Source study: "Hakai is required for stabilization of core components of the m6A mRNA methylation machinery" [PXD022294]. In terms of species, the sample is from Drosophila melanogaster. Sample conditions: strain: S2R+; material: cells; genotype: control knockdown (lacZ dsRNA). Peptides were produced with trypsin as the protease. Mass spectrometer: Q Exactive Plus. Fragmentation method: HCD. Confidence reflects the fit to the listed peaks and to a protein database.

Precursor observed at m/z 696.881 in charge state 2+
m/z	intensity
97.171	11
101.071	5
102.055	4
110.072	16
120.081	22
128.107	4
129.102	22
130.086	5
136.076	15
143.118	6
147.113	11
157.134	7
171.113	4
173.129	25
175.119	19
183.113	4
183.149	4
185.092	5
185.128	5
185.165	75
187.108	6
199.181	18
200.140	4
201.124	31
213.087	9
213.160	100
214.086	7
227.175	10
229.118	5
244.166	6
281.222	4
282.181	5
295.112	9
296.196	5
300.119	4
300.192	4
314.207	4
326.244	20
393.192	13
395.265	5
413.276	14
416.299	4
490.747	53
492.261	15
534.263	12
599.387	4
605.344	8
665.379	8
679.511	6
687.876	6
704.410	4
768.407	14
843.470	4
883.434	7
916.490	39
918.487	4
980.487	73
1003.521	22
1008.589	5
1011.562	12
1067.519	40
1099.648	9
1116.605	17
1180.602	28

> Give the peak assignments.
175.119 -> y(1) +R, 393.192 -> y(3) +AM(+15.99), 492.261 -> y(4) +V, 605.344 -> y(5) +L, 768.407 -> y(6) +Y, 883.434 -> y(7) +D, 980.487 -> y(8) +P, 490.747 -> y(8)(2+), 1067.519 -> y(9) +S, 534.263 -> y(9)(2+), 1180.602 -> y(10) +L, 213.160 -> b(2) +VL, 326.244 -> b(3) +L, 413.276 -> b(4) +S, 704.410 -> y(6)-CH4SO, 916.490 -> y(8)-CH4SO, 1003.521 -> y(9)-CH4SO, 1116.605 -> y(10)-CH4SO, 395.265 -> b(4)-H2O, 185.165 -> a(2), 687.876 -> precursor-H2O(2+), 143.118 -> VA-CO internal, 171.113 -> VA internal, 173.129 -> LS-CO internal, 183.113 -> LS-H2O internal, 185.092 -> SP internal, 199.181 -> LL-CO internal, 201.124 -> LS internal, 213.087 -> PD internal, 227.175 -> LL internal, 296.196 -> LLS-H2O internal, 300.119 -> SPD internal, 314.207 -> LLS internal, 136.076 -> Y immonium

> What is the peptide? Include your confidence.
VLLSPDYLVAM(+15.99)R (very strong)

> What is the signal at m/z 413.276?
Identity of m/z 413.276: b(4) - the first 4 residues (VLLS), charge 1+.

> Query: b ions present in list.
b2, b3 and b4.

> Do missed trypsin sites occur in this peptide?
None present.